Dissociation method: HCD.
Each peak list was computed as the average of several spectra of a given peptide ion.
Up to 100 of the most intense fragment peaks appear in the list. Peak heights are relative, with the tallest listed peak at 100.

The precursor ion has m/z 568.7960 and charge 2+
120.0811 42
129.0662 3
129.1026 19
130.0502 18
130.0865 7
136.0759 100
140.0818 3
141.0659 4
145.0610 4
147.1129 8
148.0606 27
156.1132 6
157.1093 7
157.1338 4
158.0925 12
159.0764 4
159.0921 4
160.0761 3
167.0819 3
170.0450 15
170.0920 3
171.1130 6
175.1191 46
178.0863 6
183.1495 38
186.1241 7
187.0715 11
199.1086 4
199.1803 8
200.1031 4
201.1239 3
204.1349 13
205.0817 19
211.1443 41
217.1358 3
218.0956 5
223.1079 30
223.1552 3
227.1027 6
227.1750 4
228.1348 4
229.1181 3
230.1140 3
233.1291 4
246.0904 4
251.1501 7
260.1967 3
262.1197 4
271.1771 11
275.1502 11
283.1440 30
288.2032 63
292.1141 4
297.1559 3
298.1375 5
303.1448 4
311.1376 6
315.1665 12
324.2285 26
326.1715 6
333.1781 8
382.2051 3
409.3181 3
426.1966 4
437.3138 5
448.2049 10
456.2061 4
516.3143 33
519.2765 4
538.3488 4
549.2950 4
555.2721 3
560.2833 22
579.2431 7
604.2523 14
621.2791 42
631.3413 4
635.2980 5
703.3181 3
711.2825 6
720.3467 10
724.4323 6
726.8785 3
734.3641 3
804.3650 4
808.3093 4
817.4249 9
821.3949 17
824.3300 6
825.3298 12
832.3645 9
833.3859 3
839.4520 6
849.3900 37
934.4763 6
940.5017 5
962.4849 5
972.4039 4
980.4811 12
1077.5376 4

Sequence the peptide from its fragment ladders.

Precursor m/z 568.7960 at 2+ works out to 1135.577 Da neutral mass.

y series, reading in from the C-terminus, initial value water plus a proton (19.018):
y1 175.1191: +156.1013 = R
y2 288.2032: +113.0841 = L/I
y4 516.3143: +228.1111 = a mass that would fit D + L/I, or E + V, or M + P
y5 631.3413: +115.0270 = D
y6 817.4249: +186.0836 = W
y7 980.4811: +163.0562 = Y
What is left from the last y ion to MH+: 156.10 = R

Reading the b ions from the N-terminus, with a proton (1.007) as the start:
b 621.2791: +620.2718 = a stretch of undetermined residues
b 720.3467: +99.0676 = V
b 849.3900: +129.0433 = E
From: last b ion; to: whole peptide (MH+ - H2O); difference: 269.18 = a mass that would fit L/I + R

The peptide comes out as RYWDVELR, calculated mass 1135.577 Da. Note that the steps do not separate L from I.

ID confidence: high, 99%
Peaks accounted for:
* 136.0759 = Imm-Y
* 157.1093 = y1-H2O
* 158.0925 = y1-NH3
* 159.0921 = Imm-W
* 175.1191 = y1
* 271.1771 = y2-NH3
* 288.2032 = y2
* 303.1448 = b2-NH3
* 516.3143 = y4
* 560.2833 = precursor-NH3(2+)
* 604.2523 = b4-NH3
* 621.2791 = b4
* 631.3413 = y5
* 703.3181 = b5-NH3
* 720.3467 = b5
* 817.4249 = y6
* 821.3949 = a6
* 832.3645 = b6-NH3
* 849.3900 = b6
* 980.4811 = y7